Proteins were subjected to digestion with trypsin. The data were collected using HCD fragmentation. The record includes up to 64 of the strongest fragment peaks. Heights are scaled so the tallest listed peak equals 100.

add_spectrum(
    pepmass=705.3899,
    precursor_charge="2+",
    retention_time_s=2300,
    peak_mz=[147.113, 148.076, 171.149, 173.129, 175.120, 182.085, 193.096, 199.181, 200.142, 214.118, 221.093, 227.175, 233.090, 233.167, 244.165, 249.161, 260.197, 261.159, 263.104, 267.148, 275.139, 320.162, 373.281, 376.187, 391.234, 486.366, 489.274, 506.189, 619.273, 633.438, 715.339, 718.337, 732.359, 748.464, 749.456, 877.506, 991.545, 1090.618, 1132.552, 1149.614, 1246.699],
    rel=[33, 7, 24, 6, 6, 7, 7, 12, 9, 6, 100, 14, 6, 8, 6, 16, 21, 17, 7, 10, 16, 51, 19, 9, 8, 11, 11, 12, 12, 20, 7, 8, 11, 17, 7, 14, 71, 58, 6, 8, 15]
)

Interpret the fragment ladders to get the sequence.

The precursor at m/z 705.3899 with charge 2+ has a neutral mass of 1408.765 Da.

y series, read from the C-terminus, beginning at water plus a proton (19.018):
y1 147.113: +128.095 = K
y2 260.197: +113.084 = L/I
y3 373.281: +113.084 = L/I
y4 486.366: +113.085 = L/I
y5 633.438: +147.072 = F
y6 748.464: +115.026 = D
y7 877.506: +129.042 = E
y8 991.545: +114.039 = N
y9 1090.618: +99.073 = V
y11 1246.699: +156.081 = a mass that would fit G + V
From the last y ion up to MH+: 163.07 = Y

From the N-terminus, the b series, with one proton (1.007) as its origin:
b2 221.093: +220.086 = a mass that would fit G + Y
b3 320.162: +99.069 = V

Across the two ladders, b 221.093 to the complement of y 1246.699: 57.01 = G

YGVVNEDFLLLK is the matched peptide, and its calculated mass is 1408.760 Da. Note that the steps do not separate L from I.

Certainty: 99%
Fragment annotation: 147.113 = y1 | 260.197 = y2 | 373.281 = y3 | 486.366 = y4 | 633.438 = y5 | 748.464 = y6 | 877.506 = y7 | 991.545 = y8 | 1090.618 = y9 | 1246.699 = y11 | 221.093 = b2 | 320.162 = b3 | 193.096 = a2 | 199.181 = internal LL-CO | 214.118 = internal VN | 227.175 = internal LL | 233.167 = internal FL-CO | 261.159 = internal FL | 263.104 = internal DF | 376.187 = internal DFL | 489.274 = internal DFLL | 506.189 = internal NEDF